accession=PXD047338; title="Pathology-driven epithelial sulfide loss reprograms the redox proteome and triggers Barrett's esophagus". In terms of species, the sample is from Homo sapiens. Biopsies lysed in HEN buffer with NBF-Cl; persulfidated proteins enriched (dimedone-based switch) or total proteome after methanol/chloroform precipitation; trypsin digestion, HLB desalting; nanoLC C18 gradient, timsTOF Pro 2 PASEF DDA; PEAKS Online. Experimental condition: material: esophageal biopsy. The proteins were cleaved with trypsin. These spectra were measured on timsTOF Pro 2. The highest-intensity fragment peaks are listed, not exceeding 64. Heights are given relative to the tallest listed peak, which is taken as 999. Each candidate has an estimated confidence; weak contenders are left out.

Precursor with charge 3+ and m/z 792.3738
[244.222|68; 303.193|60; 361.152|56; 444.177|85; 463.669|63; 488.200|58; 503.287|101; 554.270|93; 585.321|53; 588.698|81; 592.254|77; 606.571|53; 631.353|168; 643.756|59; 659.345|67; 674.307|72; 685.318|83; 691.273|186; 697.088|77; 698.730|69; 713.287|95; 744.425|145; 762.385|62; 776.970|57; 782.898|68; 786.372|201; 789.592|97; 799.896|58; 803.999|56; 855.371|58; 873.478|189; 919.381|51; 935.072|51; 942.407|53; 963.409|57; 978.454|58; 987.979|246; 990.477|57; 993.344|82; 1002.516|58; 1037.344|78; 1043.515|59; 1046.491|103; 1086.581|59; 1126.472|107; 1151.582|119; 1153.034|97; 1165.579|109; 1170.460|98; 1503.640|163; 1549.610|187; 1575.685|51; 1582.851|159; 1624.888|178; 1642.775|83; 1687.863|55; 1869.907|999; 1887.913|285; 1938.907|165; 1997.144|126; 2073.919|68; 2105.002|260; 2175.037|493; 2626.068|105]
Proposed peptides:
1) AEAESW(ox)YQTKYEELQVTAGR	0.35
Observed mass: 2374.100 Da
Marked peaks: b_5 at 488.20; y_5 at 503.29; y_6 at 631.35; y_7 at 744.43; prec-18^3+ at 786.37; y_8 at 873.48; y_16^2+ at 987.98; y_9 at 1002.52; y_17-18^2+ at 1043.52; y_10 at 1165.58; y_15-18 at 1869.91; y_15 at 1887.91; y_18 at 2175.04